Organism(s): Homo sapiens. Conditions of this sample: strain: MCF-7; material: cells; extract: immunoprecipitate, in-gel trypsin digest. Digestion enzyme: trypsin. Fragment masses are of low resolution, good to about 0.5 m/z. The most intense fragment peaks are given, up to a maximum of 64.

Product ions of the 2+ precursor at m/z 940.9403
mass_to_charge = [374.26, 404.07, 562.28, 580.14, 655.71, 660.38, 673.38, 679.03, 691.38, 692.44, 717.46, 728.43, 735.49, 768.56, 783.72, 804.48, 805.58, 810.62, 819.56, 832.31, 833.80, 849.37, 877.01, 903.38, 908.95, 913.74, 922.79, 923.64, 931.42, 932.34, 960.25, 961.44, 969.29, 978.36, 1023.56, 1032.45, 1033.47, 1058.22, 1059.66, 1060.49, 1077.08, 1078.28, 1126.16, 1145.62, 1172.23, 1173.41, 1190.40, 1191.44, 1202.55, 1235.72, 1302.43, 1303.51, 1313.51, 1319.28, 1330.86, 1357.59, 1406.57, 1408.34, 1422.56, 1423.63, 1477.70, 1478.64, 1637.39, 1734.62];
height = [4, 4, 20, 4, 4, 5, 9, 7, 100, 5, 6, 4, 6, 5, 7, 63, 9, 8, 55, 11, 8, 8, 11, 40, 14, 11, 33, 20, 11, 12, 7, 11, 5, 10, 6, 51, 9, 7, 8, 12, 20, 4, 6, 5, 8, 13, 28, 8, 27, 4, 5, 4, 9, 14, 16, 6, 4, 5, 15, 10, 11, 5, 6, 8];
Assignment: NEC[+57.0215]M[+15.9949]QGLEVIESTNLK, almost certain
Modified residues: carbamidomethylation on C3 and oxidation on M4 | Theoretical neutral mass: 1879.8656 Da | Mass error: +0.3 ppm | Share of listed intensity explained: 69% | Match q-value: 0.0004 | Source protein: Transformation/transcription domain-associated protein (TRRAP, Q9Y4A5) | Location: 3096-3111 | Taxon: Homo sapiens
Annotation:
y(3): 374.26
b(3): 404.07
y(5): 562.28
y(6)-H2O: 673.38
b(5): 679.03
y(6): 691.38
y(6) 13C: 692.44
y(7): 804.48
y(7) 13C: 805.58
y(14)(2+): 819.56
b(7)-NH3: 832.31
b(7): 849.37
y(8): 903.38
b(8)-H2O: 960.25
b(8)-NH3: 961.44
b(8): 978.36
y(9): 1032.45
y(9) 13C: 1033.47
b(9)-NH3: 1060.49
y(10): 1145.62
b(10)-H2O: 1172.23
b(10)-NH3: 1173.41
b(10): 1190.40
b(10) 13C: 1191.44
y(11): 1202.55
b(11)-NH3: 1302.43
b(11)-NH3 13C: 1303.51
y(12)-NH3: 1313.51
b(11): 1319.28
y(12): 1330.86
b(12): 1406.57
y(13): 1477.70
y(13) 13C: 1478.64
b(15): 1734.62